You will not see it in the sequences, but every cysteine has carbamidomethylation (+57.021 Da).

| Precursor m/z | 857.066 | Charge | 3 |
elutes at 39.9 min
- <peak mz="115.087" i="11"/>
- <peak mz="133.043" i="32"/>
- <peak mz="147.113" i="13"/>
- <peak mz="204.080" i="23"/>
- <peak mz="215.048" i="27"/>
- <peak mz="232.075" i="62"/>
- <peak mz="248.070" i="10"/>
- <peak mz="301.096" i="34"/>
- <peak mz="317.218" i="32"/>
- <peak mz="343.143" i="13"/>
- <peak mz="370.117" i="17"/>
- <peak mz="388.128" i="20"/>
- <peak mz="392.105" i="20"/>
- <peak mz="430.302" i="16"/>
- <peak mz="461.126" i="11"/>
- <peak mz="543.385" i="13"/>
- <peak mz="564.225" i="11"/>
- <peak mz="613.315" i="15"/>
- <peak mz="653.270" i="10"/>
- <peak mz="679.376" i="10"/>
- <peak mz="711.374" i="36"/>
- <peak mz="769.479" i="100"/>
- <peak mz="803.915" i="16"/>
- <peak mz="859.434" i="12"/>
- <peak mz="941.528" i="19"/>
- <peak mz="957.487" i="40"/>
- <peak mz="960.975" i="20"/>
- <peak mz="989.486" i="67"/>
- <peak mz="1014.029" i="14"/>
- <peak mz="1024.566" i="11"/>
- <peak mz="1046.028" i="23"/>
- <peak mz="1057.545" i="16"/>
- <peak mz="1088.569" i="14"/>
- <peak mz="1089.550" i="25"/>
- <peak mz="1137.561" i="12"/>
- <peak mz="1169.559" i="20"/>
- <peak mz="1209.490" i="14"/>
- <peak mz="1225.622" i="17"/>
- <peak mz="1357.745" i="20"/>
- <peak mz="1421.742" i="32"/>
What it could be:
* ACCSLGGEQGQPVHM[Oxidation]GDPELLGIK [confident]
PTMs: oxidation on M15
Calculated mass: 2568.1771 Da
Share of listed intensity explained: 84%
Backbone bonds with an ion: 15 of 23
Taxon: Homo sapiens
Measured neutral mass: 2568.176 Da
Assigned peaks:
mz,ion
133.043,imm C(cam)
147.113,y1
204.080,a2
232.075,b2
248.070,internal CS
317.218,y3
392.105,b3
430.302,y4
461.126,b4-H2O
543.385,y5
613.315,y11^2
653.270,internal PVHM[Oxidation]GD
679.376,y13-CH4SO^2
711.374,y13^2
769.479,y7
803.915,y15^2
859.434,y16-NH3^2
941.528,y9
957.487,y19-CH4SO^2
960.975,y18^2
989.486,y19^2
1014.029,y20-CH4SO^2
1024.566,y10-CH4SO
1046.028,y20^2
1057.545,y21-CH4SO^2
1088.569,y10
1089.550,y21^2
1137.561,y22-CH4SO^2
1169.559,y22^2
1225.622,y11
1357.745,y13-CH4SO
1421.742,y13

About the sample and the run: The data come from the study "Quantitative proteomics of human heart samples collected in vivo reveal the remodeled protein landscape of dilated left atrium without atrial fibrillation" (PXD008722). Organism(s): Homo sapiens. Experimental condition: material: right atrium biopsy; clinical group: mitral valve regurgitation; fraction: 12. Peptides were produced with trypsin as the protease. Which instrument and fragmentation? Q Exactive and HCD.